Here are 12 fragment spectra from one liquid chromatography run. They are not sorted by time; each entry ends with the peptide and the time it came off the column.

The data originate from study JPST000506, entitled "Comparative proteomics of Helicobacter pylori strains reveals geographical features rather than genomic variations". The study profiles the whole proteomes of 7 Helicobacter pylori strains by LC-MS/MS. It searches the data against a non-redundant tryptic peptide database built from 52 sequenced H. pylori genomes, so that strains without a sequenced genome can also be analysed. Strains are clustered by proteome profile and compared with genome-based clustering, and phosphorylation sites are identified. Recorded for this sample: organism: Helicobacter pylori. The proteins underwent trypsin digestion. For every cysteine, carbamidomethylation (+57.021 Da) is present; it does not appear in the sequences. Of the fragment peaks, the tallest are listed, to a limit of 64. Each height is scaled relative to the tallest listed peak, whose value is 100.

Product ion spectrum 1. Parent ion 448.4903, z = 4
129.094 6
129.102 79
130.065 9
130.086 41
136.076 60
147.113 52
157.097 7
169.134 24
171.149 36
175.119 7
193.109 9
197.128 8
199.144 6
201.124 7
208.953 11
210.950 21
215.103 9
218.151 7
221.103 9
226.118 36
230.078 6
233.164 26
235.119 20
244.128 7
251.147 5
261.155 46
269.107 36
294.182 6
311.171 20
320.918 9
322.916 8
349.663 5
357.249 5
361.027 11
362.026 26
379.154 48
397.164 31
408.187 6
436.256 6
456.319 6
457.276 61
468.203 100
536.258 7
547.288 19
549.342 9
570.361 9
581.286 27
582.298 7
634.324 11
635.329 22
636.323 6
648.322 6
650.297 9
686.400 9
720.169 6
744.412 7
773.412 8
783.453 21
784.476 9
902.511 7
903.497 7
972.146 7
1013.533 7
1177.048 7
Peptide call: HMQALVVDNPHLAFAK
Reliability: 99%
Competing matches: none
Peak assignments: 147.113 [y1] | 218.151 [y2] | 436.256 [y4] | 549.342 [y5] | 686.400 [y6] | 783.453 [y7] | 269.107 [b2] | 397.164 [b3] | 468.203 [b4] | 581.286 [b5] | 129.102 [y1-18] | 130.086 [y1-17] | 201.124 [y2-17] | 547.288 [y10-18^2] | 379.154 [b3-18]
Elution time: 42.1 minutes

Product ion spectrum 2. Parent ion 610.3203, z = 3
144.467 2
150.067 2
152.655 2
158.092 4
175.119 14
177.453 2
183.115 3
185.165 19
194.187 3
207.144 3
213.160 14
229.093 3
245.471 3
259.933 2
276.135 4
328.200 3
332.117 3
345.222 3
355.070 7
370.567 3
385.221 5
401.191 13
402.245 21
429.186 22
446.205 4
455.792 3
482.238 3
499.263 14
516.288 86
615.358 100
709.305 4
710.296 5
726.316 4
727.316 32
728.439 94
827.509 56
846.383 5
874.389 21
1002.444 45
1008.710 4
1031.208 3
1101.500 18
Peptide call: GSFHPSNFQVLVNGGIR
Reliability: 99%
Competing matches: none
Peak assignments: 175.119 [y1] | 345.222 [y3] | 402.245 [y4] | 516.288 [y5] | 615.358 [y6] | 728.439 [y7] | 827.509 [y8] | 429.186 [b4] | 727.316 [b7] | 874.389 [b8] | 1002.444 [b9] | 1101.500 [b10] | 158.092 [y1-17] | 328.200 [y3-17] | 385.221 [y4-17] | 499.263 [y5-17] | 709.305 [b7-18] | 710.296 [b7-17] | 401.191 [a4] | 846.383 [a8] | 185.165 [int(VL-28)] | 213.160 [int(VL)] | 229.093 [int(NGG)] | 276.135 [int(FQ)] | 446.205 [int(PSNF)]
Elution time: 88.1 minutes

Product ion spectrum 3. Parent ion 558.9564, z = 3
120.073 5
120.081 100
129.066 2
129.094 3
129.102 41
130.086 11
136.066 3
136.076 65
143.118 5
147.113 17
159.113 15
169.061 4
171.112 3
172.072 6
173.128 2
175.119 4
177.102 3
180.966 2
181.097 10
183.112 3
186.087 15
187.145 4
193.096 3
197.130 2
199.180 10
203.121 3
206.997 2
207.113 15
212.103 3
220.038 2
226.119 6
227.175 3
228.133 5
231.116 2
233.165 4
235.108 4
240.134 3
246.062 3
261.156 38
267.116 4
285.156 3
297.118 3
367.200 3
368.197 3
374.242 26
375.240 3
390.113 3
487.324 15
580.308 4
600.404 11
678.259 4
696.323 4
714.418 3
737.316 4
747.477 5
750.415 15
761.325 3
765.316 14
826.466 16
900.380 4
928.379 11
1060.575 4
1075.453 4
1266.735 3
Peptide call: NTDRDYYFLIINK
Reliability: 99%
Competing matches: none
Peak assignments: 147.113 [y1] | 261.156 [y2] | 374.242 [y3] | 487.324 [y4] | 600.404 [y5] | 747.477 [y6] | 765.316 [b6] | 928.379 [b7] | 1075.453 [b8] | 129.102 [y1-18] | 130.086 [y1-17] | 235.108 [b4-18^2] | 900.380 [a7] | 199.180 [int(LI-28)] | 227.175 [int(LI)] | 228.133 [int(IN)] | 120.081 [Imm-F] | 136.076 [Imm-Y]
Elution time: 110.2 minutes

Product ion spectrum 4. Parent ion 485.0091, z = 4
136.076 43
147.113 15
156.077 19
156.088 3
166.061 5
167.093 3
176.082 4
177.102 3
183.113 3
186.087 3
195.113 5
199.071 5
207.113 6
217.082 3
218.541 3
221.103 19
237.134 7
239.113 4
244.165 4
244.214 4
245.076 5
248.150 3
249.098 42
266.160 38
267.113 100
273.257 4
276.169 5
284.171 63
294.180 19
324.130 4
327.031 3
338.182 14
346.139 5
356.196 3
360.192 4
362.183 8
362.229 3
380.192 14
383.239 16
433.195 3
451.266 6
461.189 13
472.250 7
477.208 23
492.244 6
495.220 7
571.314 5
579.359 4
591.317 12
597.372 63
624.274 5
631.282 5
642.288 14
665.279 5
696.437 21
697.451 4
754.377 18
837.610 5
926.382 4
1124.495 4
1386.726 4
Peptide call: EHLDFKDEQVVLTVHK
Reliability: 99%
Competing matches: none
Peak assignments: 147.113 [y1] | 284.171 [y2] | 383.239 [y3] | 597.372 [y5] | 696.437 [y6] | 380.192 [b3] | 495.220 [b4] | 642.288 [b5] | 266.160 [y2-18] | 579.359 [y5-18] | 249.098 [b2-18] | 362.183 [b3-18] | 477.208 [b4-18] | 624.274 [b5-18] | 1124.495 [b9-18] | 239.113 [a2] | 217.082 [int(DE-28)] | 237.134 [int(VH)] | 245.076 [int(DE)] | 276.169 [int(FK)] | 338.182 [int(TVH)] | 451.266 [int(LTVH)]
Elution time: 28.7 minutes

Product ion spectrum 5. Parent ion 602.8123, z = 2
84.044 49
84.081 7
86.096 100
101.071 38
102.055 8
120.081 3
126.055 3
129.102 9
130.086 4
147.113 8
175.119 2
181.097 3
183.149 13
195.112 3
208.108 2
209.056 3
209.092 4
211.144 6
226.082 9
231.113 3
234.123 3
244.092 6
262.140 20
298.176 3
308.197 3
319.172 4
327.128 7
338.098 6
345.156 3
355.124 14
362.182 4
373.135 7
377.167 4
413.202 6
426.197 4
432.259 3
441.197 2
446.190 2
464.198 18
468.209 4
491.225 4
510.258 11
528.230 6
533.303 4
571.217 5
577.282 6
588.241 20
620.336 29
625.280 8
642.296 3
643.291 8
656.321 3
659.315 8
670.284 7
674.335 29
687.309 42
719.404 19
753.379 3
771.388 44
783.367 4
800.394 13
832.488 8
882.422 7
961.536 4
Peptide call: ENELVSTLGSR
Reliability: 99%
Competing matches: none
Peak assignments: 175.119 [y1] | 319.172 [y3] | 432.259 [y4] | 533.303 [y5] | 620.336 [y6] | 719.404 [y7] | 832.488 [y8] | 961.536 [y9] | 244.092 [b2] | 373.135 [b3] | 226.082 [b2-18] | 355.124 [b3-18] | 468.209 [b4-18] | 102.055 [a1] | 84.044 [Imm-E-18] | 86.096 [Imm-L/I]
Elution time: 5.4 minutes

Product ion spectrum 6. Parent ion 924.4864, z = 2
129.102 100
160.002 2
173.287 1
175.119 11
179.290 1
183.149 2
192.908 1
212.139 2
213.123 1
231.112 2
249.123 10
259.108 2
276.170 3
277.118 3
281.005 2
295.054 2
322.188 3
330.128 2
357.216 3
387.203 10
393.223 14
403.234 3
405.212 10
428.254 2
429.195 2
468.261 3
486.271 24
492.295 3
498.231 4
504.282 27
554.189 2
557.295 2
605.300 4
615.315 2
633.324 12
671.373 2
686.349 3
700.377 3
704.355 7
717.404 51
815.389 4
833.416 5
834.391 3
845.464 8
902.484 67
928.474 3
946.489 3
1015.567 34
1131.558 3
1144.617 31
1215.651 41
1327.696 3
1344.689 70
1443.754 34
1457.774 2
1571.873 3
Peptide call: EFKVEAEIGQPQVAFR
Reliability: 99%
Competing matches: none
Peak assignments: 175.119 [y1] | 322.188 [y2] | 393.223 [y3] | 492.295 [y4] | 717.404 [y6] | 845.464 [y7] | 902.484 [y8] | 1015.567 [y9] | 1144.617 [y10] | 1215.651 [y11] | 1344.689 [y12] | 1443.754 [y13] | 1571.873 [y14] | 277.118 [b2] | 405.212 [b3] | 504.282 [b4] | 633.324 [b5] | 704.355 [b6] | 833.416 [b7] | 946.489 [b8] | 1131.558 [b10] | 700.377 [y6-17] | 259.108 [b2-18] | 387.203 [b3-18] | 486.271 [b4-18] | 615.315 [b5-18] | 686.349 [b6-18] | 815.389 [b7-18] | 928.474 [b8-18] | 249.123 [a2] | 276.170 [int(FK)] | 330.128 [int(EAE)] | 357.216 [int(KVE)] | 429.195 [int(VEAE)]
Elution time: 83.8 minutes

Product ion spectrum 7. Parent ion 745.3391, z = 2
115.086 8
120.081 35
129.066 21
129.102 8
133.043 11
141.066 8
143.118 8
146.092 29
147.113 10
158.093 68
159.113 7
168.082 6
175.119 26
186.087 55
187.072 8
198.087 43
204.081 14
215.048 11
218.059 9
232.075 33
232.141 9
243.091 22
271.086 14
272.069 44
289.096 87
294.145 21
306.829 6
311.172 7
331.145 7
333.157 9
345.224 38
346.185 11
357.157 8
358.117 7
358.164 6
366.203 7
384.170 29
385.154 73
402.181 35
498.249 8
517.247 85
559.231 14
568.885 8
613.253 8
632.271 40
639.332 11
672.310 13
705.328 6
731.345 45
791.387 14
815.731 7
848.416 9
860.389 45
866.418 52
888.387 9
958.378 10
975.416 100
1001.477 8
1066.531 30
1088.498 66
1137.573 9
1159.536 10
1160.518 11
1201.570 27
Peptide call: QCLIDEVDGNGNR
Reliability: 99%
Competing matches: none
Peak assignments: 175.119 [y1] | 346.185 [y3] | 517.247 [y5] | 632.271 [y6] | 731.345 [y7] | 860.389 [y8] | 975.416 [y9] | 1088.498 [y10] | 1201.570 [y11] | 289.096 [b2] | 402.181 [b3] | 158.093 [y1-17] | 958.378 [y9-17] | 672.310 [y12-18^2] | 271.086 [b2-18] | 272.069 [b2-17] | 384.170 [b3-18] | 385.154 [b3-17] | 133.043 [Imm-C(cam)]
Elution time: 21.4 minutes

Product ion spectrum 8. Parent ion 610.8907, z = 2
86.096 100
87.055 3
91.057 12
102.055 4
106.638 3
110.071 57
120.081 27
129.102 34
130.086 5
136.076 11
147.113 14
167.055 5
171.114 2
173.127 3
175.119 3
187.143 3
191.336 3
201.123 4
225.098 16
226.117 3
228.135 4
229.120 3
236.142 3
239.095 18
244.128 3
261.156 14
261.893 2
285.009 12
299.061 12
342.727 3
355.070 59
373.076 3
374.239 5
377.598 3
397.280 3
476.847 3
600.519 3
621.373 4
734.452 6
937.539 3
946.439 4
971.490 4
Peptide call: HSLGIILILNK
Reliability: 99%
Competing matches: none
Peak assignments: 147.113 [y1] | 261.156 [y2] | 374.239 [y3] | 225.098 [b2] | 621.373 [b6] | 734.452 [b7] | 129.102 [y1-18] | 130.086 [y1-17] | 244.128 [y2-17] | 171.114 [int(LG)] | 173.127 [int(SL-28)] | 201.123 [int(SL)] | 228.135 [int(LN)] | 397.280 [int(LGII)] | 86.096 [Imm-L/I] | 87.055 [Imm-N] | 110.071 [Imm-H]
Elution time: 99.5 minutes

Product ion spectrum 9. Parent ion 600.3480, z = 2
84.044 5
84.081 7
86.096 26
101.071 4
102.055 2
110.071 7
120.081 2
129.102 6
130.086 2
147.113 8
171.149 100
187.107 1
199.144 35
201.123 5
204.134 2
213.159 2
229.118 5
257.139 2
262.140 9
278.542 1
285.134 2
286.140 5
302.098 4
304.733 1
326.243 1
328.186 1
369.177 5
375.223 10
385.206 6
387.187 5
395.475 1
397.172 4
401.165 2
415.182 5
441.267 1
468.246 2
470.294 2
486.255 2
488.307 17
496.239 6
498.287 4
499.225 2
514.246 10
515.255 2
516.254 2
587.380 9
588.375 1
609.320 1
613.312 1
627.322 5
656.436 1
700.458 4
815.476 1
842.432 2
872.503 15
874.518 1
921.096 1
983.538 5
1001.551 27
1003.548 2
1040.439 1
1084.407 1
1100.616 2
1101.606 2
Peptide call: VVEGDIVLLDK
Reliability: 99%
Competing matches: none
Peak assignments: 147.113 [y1] | 262.140 [y2] | 375.223 [y3] | 488.307 [y4] | 587.380 [y5] | 700.458 [y6] | 815.476 [y7] | 872.503 [y8] | 1001.551 [y9] | 1100.616 [y10] | 199.144 [b2] | 328.186 [b3] | 385.206 [b4] | 613.312 [b6] | 129.102 [y1-18] | 130.086 [y1-17] | 470.294 [y4-18] | 983.538 [y9-18] | 171.149 [a2] | 201.123 [int(VE-28)] | 213.159 [int(IV)] | 229.118 [int(VE)] | 286.140 [int(VEG)] | 302.098 [int(EGD)] | 326.243 [int(IVL)] | 401.165 [int(VEGD)] | 415.182 [int(EGDI)] | 441.267 [int(DIVL)] | 84.044 [Imm-E-18] | 84.081 [Imm-K-17] | 86.096 [Imm-L/I] | 102.055 [Imm-E]
Elution time: 63.7 minutes

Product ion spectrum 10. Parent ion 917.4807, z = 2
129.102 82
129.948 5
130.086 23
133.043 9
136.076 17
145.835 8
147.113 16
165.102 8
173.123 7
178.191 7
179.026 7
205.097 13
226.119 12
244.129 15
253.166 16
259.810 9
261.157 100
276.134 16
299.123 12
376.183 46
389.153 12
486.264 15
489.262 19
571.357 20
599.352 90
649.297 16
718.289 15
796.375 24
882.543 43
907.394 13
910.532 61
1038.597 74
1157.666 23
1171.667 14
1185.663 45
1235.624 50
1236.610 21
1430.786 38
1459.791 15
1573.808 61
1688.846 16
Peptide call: IRESLPTIQFCIDNK
Reliability: 99%
Competing matches: none
Peak assignments: 147.113 [y1] | 261.157 [y2] | 376.183 [y3] | 489.262 [y4] | 649.297 [y5] | 796.375 [y6] | 1235.624 [y10] | 486.264 [b4] | 599.352 [b5] | 910.532 [b8] | 1038.597 [b9] | 1185.663 [b10] | 1573.808 [b13] | 129.102 [y1-18] | 130.086 [y1-17] | 244.129 [y2-17] | 907.394 [y7-17] | 253.166 [b2-17] | 571.357 [a5] | 882.543 [a8] | 1157.666 [a10] | 276.134 [int(QF)] | 133.043 [Imm-C(cam)]
Elution time: 97.6 minutes

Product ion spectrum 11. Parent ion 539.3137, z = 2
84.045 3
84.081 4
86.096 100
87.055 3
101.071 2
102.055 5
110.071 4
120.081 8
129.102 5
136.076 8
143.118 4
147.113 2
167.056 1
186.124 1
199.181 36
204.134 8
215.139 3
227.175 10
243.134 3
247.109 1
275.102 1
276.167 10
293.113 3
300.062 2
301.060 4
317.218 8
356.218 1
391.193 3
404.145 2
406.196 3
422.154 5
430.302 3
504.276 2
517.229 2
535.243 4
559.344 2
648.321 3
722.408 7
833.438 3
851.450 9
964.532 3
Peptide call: LLEYELLGK
Reliability: 99%
Competing matches: none
Peak assignments: 147.113 [y1] | 204.134 [y2] | 317.218 [y3] | 430.302 [y4] | 559.344 [y5] | 722.408 [y6] | 851.450 [y7] | 964.532 [y8] | 227.175 [b2] | 356.218 [b3] | 648.321 [b5] | 129.102 [y1-18] | 186.124 [y2-18] | 833.438 [y7-18] | 199.181 [a2] | 215.139 [int(LE-28)] | 243.134 [int(LE)] | 275.102 [int(EY-18)] | 293.113 [int(EY)] | 404.145 [int(EYE-18)] | 406.196 [int(LEY)] | 422.154 [int(EYE)] | 535.243 [int(LEYE)] | 84.045 [Imm-E-18] | 84.081 [Imm-K-17] | 86.096 [Imm-L/I] | 102.055 [Imm-E] | 136.076 [Imm-Y]
Elution time: 88.5 minutes

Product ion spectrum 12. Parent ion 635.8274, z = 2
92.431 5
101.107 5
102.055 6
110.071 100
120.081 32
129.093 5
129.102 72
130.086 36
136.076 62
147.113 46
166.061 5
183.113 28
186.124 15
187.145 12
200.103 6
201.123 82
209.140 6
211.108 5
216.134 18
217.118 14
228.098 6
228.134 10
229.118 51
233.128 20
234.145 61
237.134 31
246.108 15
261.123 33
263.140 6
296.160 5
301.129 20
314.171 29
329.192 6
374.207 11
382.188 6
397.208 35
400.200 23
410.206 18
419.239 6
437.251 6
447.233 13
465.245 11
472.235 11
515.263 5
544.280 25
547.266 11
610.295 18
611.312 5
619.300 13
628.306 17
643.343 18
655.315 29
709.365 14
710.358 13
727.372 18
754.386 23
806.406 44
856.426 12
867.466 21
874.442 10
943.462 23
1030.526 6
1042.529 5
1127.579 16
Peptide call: EVVHYVFYSK
Reliability: 99%
Competing matches: none
Peak assignments: 147.113 [y1] | 234.145 [y2] | 397.208 [y3] | 544.280 [y4] | 643.343 [y5] | 806.406 [y6] | 943.462 [y7] | 472.235 [y7^2] | 1042.529 [y8] | 229.118 [b2] | 465.245 [b4] | 628.306 [b5] | 727.372 [b6] | 874.442 [b7] | 129.102 [y1-18] | 130.086 [y1-17] | 216.134 [y2-18] | 217.118 [y2-17] | 211.108 [b2-18] | 447.233 [b4-18] | 610.295 [b5-18] | 709.365 [b6-18] | 856.426 [b7-18] | 102.055 [a1] | 201.123 [a2] | 437.251 [a4] | 209.140 [int(VH-28)] | 237.134 [int(VH)] | 263.140 [int(YV)] | 301.129 [int(HY)] | 400.200 [int(VHY)] | 410.206 [int(YVF)] | 547.266 [int(HYVF)] | 101.107 [Imm-K] | 110.071 [Imm-H] | 120.081 [Imm-F] | 136.076 [Imm-Y]
Elution time: 7.1 minutes